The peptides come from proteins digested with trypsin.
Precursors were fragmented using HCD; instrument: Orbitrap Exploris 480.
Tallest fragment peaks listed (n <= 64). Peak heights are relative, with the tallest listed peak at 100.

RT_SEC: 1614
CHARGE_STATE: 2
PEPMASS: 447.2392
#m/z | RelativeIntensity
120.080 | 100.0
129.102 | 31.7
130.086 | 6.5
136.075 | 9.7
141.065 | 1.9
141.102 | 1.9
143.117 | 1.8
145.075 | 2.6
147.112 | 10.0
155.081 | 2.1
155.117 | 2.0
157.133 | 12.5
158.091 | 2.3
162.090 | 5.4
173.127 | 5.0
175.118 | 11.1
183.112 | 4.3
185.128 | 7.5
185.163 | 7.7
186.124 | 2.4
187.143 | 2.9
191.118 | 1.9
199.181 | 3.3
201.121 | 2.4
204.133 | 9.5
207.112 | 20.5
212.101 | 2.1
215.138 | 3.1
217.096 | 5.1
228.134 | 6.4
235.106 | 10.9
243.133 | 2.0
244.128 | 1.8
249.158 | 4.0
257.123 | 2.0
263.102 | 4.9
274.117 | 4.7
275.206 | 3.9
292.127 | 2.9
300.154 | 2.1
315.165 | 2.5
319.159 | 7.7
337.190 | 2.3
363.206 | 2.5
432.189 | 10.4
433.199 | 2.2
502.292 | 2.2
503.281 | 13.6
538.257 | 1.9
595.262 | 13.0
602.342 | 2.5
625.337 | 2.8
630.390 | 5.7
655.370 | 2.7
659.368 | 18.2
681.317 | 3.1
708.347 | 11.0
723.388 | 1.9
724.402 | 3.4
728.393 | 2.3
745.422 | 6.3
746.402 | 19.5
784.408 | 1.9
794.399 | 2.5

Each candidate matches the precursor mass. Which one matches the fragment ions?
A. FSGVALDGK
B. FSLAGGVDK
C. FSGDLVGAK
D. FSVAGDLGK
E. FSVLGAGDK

A, FSGVALDGK.

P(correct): 0.99
Matched peaks:
120.080: F immonium
129.102: y1-H2O
130.086: y1-NH3
147.112: y1
157.133: internal-AL-CO
185.128: internal-AL
186.124: y2-H2O
204.133: y2
207.112: a2
217.096: b2-H2O
228.134: internal-GVA
235.106: b2
244.128: internal-SGV
274.117: b3-H2O
292.127: b3
300.154: internal-ALD
315.165: internal-SGVA
319.159: y3
503.281: y5
602.342: y6
659.368: y7
728.393: y8-H2O
746.402: y8